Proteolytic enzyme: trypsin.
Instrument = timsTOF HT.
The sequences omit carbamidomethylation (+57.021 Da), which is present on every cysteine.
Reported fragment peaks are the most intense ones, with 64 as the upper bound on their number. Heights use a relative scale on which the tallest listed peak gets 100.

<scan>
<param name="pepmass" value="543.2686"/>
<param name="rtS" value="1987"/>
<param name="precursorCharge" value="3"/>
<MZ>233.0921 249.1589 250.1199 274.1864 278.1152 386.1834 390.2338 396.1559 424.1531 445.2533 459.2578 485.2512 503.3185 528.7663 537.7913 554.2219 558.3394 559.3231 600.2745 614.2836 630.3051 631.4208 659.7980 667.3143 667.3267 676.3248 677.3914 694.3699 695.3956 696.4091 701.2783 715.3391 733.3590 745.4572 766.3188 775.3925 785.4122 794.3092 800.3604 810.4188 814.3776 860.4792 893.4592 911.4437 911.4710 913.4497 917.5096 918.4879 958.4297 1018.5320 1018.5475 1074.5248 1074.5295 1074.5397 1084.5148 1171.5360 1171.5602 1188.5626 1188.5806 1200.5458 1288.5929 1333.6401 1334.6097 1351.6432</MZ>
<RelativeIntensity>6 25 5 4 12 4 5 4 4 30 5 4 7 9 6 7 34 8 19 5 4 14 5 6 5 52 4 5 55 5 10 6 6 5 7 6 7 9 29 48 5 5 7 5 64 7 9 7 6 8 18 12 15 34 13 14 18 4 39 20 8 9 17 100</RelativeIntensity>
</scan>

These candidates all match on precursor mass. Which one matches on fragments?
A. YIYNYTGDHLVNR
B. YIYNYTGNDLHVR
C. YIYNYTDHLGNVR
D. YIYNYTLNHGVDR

It is C, YIYNYTDHLGNVR. Matches (b and y ions) = 6 for A, 7 for B, 10 for C and 6 for D.

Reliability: confident
Fragment assignments:
ion	m/z
y(11)	1351.6432
y(8)	911.4710
y(6)	695.3956
y(11)^2	676.3248
y(7)	810.4188
y(10)	1188.5806
y(5)	558.3394
y(4)	445.2533
b(6)-H2O	800.3604
a(2)	249.1589
y(10)-NH3	1171.5602
y(11)-NH3	1334.6097
y(9)	1074.5295
internal YN	278.1152
y(9)-H2O^2	528.7663
y(11)-H2O	1333.6401
y(8)-H2O	893.4592
y(11)-H2O^2	667.3143
internal YN-CO	250.1199
y(2)	274.1864